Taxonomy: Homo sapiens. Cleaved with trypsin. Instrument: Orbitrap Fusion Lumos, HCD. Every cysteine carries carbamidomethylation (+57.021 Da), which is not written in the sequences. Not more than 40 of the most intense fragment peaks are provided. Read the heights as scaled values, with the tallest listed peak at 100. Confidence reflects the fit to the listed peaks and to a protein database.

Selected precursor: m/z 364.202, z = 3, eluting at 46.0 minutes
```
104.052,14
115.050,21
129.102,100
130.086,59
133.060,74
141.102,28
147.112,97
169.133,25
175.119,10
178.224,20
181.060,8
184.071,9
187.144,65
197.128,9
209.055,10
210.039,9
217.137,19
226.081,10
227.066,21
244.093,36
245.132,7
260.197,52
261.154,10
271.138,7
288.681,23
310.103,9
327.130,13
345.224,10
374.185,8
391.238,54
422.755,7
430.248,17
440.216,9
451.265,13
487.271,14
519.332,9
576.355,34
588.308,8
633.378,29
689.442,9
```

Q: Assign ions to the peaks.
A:
y1 +K: 147.112
y2 +I: 260.197
y3 +M: 391.238
y4 +K(gg): 633.378
b2 +DQ: 244.093
y1-H2O: 129.102
y1-NH3: 130.086
b2-H2O: 226.081
b2-NH3: 227.066
b3-H2O: 327.130
b4-H2O: 440.216
internal LK(gg)M: 487.271
Imm-M: 104.052

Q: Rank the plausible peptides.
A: DQTLK(gg)MIK, almost certain

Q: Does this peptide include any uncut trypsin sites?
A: No missed cleavages.